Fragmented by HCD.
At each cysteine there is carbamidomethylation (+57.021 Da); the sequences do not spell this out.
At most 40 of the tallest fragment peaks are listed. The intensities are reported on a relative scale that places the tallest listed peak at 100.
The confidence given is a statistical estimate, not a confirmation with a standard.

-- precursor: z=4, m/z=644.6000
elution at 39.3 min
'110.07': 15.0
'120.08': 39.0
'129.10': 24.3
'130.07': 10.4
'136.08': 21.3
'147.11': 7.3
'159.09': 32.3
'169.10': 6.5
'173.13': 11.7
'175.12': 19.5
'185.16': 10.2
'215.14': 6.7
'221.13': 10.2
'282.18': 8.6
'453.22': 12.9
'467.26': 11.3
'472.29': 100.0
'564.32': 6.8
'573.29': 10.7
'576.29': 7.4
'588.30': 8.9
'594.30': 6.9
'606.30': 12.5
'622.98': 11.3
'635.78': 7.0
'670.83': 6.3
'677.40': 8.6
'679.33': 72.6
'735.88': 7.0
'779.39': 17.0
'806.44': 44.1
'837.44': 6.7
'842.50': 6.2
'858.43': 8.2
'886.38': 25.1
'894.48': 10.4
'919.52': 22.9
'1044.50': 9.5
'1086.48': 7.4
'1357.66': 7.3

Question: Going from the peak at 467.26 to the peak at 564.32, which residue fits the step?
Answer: It works out to 97.06, which fits proline (P) (residue mass 97.05).

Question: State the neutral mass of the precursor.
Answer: Take the m/z, subtract 1.00728, multiply what remains by 4, and you get 2574.371 Da.

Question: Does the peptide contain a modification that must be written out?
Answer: Yes, cyclisation to pyroglutamate on the N-terminus.

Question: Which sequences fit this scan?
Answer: {"[-17.0265]-QLKNPLEIVSIPDNHGHIDPSLR": "90%"}

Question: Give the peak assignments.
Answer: 175.12: y1 | 472.29: y4 | 894.48: y8 | 573.29: y10++ | 1357.66: y12 | 679.33: y12++ | 453.22: y12+++ | 735.88: y13++ | 779.39: y14++ | 467.26: b4 | 564.32: b5 | 677.40: b6 | 806.44: b7 | 919.52: b8 | 670.83: y12-NH3++ | 110.07: immonium H

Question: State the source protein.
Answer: Retinoic acid receptor responder protein 1 (RARRES1, P49788), residues 167 to 189.